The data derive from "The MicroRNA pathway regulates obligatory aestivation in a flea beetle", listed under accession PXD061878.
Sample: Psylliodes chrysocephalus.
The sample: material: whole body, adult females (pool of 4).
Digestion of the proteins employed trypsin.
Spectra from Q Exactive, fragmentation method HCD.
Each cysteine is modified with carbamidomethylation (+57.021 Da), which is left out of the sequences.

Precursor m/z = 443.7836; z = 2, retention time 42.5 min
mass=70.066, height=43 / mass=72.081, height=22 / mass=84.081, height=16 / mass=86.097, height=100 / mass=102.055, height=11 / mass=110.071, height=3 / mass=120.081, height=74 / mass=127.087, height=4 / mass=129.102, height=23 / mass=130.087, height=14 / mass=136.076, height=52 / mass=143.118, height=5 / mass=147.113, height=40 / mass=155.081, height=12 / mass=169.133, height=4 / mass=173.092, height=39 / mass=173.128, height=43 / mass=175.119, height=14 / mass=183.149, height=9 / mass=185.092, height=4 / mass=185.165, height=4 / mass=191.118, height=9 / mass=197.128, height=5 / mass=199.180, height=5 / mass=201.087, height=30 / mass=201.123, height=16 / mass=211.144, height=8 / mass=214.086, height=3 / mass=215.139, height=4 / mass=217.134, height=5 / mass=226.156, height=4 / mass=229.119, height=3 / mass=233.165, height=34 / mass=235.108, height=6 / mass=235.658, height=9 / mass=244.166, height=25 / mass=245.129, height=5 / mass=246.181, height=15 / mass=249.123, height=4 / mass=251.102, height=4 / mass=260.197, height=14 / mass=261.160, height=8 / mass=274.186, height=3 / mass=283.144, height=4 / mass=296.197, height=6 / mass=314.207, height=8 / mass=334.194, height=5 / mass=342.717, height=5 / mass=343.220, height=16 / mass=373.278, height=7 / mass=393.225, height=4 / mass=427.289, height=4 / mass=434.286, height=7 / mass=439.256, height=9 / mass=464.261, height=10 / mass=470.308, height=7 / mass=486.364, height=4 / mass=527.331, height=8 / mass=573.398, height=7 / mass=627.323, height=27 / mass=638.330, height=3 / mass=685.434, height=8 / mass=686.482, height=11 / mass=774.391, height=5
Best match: AELSIILK (0.95); or TAIDLLLK (0.05)
Different peptides fit this precursor.
Modified residues: none | Monoisotopic mass: 885.5535 Da | Precursor mass error: -1.0 ppm | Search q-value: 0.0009 | Protein: Uncharacterized protein (PSYICH_LOCUS13041, A0A9P0DB07)
Explained peaks for the first candidate: y1 = 147.11, y2 = 260.20, y3 = 373.28, y4 = 486.36, y5 = 573.40, y6 = 686.48, b2 = 201.09, y1-H2O = 129.10, y1-NH3 = 130.09, a2 = 173.09, LSI-H2O internal = 296.20, LSI internal = 314.21, LSII internal = 427.29, K-NH3 immonium = 84.08, L/I immonium = 86.10, E immonium = 102.06